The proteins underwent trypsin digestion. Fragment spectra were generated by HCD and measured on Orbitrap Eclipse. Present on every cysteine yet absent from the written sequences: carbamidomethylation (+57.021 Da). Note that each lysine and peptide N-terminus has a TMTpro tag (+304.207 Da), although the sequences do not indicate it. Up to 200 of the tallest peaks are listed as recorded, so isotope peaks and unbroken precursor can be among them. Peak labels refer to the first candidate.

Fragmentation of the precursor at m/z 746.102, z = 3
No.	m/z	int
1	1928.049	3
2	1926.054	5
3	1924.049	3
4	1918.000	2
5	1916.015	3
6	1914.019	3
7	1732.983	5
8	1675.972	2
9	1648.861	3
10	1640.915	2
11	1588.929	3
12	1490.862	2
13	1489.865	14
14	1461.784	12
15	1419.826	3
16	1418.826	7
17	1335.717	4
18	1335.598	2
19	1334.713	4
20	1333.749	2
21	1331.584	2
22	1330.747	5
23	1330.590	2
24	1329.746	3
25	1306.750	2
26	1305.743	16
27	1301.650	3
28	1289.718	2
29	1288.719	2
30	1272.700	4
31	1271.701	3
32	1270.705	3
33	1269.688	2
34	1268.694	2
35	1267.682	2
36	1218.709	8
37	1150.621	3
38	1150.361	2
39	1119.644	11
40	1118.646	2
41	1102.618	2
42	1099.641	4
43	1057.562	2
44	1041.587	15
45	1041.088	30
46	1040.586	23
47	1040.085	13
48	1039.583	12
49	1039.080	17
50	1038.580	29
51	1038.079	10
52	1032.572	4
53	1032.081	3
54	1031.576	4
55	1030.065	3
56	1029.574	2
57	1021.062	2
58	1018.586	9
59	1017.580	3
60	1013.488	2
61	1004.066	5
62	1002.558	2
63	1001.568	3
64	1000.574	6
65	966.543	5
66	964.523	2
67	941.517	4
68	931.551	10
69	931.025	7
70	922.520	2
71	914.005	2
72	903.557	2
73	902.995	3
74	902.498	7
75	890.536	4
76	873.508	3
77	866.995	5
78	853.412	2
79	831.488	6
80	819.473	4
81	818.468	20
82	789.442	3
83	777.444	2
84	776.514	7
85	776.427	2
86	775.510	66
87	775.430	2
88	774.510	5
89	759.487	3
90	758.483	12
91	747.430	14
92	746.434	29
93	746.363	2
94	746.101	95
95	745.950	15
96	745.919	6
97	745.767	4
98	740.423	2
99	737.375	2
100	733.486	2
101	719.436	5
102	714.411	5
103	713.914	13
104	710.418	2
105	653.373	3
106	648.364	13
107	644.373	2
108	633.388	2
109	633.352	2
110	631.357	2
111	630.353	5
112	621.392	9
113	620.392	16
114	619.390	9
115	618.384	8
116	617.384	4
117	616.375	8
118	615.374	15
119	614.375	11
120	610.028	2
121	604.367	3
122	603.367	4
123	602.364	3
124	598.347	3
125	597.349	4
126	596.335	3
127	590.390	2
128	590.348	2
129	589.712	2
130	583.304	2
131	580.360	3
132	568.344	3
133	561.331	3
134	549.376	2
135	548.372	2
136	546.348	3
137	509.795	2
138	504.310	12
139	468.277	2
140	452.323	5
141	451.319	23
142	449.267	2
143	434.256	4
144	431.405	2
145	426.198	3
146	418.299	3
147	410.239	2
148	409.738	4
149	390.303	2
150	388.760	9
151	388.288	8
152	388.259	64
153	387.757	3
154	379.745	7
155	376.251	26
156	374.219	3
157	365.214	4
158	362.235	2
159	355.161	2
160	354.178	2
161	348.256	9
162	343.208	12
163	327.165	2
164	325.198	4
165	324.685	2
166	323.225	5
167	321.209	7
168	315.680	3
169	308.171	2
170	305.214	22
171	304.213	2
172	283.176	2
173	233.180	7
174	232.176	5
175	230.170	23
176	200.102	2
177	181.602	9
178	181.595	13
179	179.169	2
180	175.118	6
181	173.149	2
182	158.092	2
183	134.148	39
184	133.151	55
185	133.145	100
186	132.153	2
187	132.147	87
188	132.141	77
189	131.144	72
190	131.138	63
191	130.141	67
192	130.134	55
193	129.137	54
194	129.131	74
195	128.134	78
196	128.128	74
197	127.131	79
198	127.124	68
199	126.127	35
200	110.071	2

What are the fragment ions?
mz,ion
451.32,y1 +K
304.21,y2^2+ +R
775.51,y4 +PA
388.26,y4^2+
890.54,y5 +D
1119.64,y7 +TQ
1305.74,y9 +SV
653.37,y9^2+
1418.83,y10 +L
1489.87,y11 +A
1588.93,y12 +V
1675.97,y13 +S
1732.98,y14 +G
867.00,y14^2+
931.03,y15^2+ +Q
376.25,b1 +A
504.31,b2 +Q
561.33,b3 +G
648.36,b4 +S
818.47,b6 +VA
931.55,b7 +L
1018.59,b8 +S
1218.71,b10 +VT
1461.78,b12 +QD
590.39,y2-17
758.48,y4-17
379.75,y4-17^2+
873.51,y5-17
1102.62,y7-17
1288.72,y9-17
644.37,y9-18^2+
922.52,y15-17^2+
630.35,b4-18
1000.57,b8-18
1099.64,b9-18
348.26,a1
903.56,a7
740.42,precursor-17^3+
746.10,precursor^3+
1118.65,precursor^2+
325.20,internal PAR
305.21,cleaved tag
126.13,reporter ion
127.12,reporter ion
127.13,reporter ion
128.13,reporter ion
128.13,reporter ion
129.13,reporter ion
129.14,reporter ion
130.13,reporter ion
130.14,reporter ion
131.14,reporter ion
131.14,reporter ion
132.14,reporter ion
132.15,reporter ion
132.15,reporter ion
133.15,reporter ion
133.15,reporter ion
134.15,reporter ion
388.76,y4^2+ isotope
452.32,y1 isotope
631.36,b4-18 isotope
746.43,precursor^3+ isotope
759.49,y4-17 isotope
776.51,y4 isotope
819.47,b6 isotope
1001.57,b8-18 isotope
1002.56,b8-18 2nd isotope
1289.72,y9-17 isotope
1306.75,y9 isotope
1419.83,y10 isotope
1490.86,y11 isotope

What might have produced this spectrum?
AQGSVALSVTQDPARK (near certain, 99%)